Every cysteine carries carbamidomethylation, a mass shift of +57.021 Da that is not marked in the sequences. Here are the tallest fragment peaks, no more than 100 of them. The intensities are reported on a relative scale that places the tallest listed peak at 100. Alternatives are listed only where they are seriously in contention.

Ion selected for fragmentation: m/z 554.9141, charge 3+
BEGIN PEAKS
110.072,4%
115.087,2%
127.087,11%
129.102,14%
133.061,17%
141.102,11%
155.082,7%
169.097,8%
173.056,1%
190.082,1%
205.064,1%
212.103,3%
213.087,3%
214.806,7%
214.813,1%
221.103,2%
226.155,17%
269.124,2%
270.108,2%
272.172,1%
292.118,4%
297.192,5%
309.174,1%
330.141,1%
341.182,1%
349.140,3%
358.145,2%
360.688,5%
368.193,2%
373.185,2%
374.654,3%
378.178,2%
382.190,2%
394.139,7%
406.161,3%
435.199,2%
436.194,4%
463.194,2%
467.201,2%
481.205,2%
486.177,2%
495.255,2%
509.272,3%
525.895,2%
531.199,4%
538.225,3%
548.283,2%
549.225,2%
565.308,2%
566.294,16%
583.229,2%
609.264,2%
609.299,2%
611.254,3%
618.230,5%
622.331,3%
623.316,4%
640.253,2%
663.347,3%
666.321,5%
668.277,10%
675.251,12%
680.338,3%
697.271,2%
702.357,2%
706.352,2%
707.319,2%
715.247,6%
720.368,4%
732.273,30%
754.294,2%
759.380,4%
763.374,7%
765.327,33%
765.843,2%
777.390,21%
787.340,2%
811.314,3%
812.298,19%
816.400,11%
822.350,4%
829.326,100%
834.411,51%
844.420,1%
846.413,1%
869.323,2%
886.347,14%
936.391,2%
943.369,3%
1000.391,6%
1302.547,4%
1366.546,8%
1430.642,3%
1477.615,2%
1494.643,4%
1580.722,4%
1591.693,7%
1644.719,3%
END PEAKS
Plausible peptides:
#1 APKPDGPGGGPGGSHM(ox)GGN (98%)
Modified residues: oxidation on M16
Elemental formula: C67H103N23O25S
Mass error: -0.7 ppm
Share of listed intensity explained: 83%
Backbone bonds with an ion: 16 of 18
Species: Homo sapiens
Fragment annotation:
| m/z | ion |
|---|---|
| 110.072 | imm(H) |
| 127.087 | GP-CO internal |
| 133.061 | y1 |
| 141.102 | a2 |
| 155.082 | GP internal |
| 169.097 | b2 |
| 173.056 | y2-NH3 |
| 190.082 | y2 |
| 205.064 | M(ox)G internal |
| 212.103 | GPG internal |
| 213.087 | PD internal |
| 226.155 | PK internal |
| 269.124 | GPGG internal |
| 270.108 | PDG internal |
| 297.192 | b3 |
| 330.141 | y4-CH4SO |
| 341.182 | KPD internal |
| 360.688 | b8 2+ |
| 394.139 | y4 |
| 406.161 | y9-H2O 2+ |
| 436.194 | PGGSH internal |
| 467.201 | y5-CH4SO |
| 481.205 | PDGPGG internal |
| 495.255 | PKPDG internal |
| 509.272 | b5 |
| 531.199 | y5 |
| 548.283 | b6-H2O |
| 549.225 | y13 2+ |
| 566.294 | b6 |
| 583.229 | PGGSHM(ox) internal |
| 611.254 | y7-CH4SO |
| 618.230 | y6 |
| 663.347 | b7 |
| 668.277 | y8-CH4SO |
| 675.251 | y7 |
| 702.357 | b8-H2O |
| 715.247 | y8-NH3 |
| 720.368 | b8 |
| 732.273 | y8 |
| 759.380 | b9-H2O |
| 765.327 | y9-CH4SO |
| 765.843 | b18 2+ |
| 777.390 | b9 |
| 787.340 | y18-H2O 2+ |
| 811.314 | y9-H2O |
| 812.298 | y9-NH3 |
| 816.400 | b10-H2O |
| 822.350 | y10-CH4SO |
| 829.326 | y9 |
| 834.411 | b10 |
| 869.323 | y10-NH3 |
| 886.347 | y10 |
| 936.391 | y12-CH4SO |
| 943.369 | y11 |
| 1000.391 | y12 |
| 1302.547 | y16-CH4SO |
| 1366.546 | y16 |
| 1430.642 | y17-CH4SO |
| 1477.615 | y17-NH3 |
| 1494.643 | y17 |
| 1591.693 | y18 |

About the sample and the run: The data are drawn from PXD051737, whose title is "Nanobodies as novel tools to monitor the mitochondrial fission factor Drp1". The sample originates from Homo sapiens. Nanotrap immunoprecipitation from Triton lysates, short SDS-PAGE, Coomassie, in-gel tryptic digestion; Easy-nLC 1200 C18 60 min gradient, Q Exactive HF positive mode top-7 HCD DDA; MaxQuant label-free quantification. Sample details: strain: HEK293; material: cell lysate pull-down (bound fraction); extract: nanotrap immunoprecipitation. Enzyme: trypsin. Data were collected on Q Exactive HF. These are deconvoluted peaks, so an ion of higher charge, the precursor included, can appear at its 1+ m/z.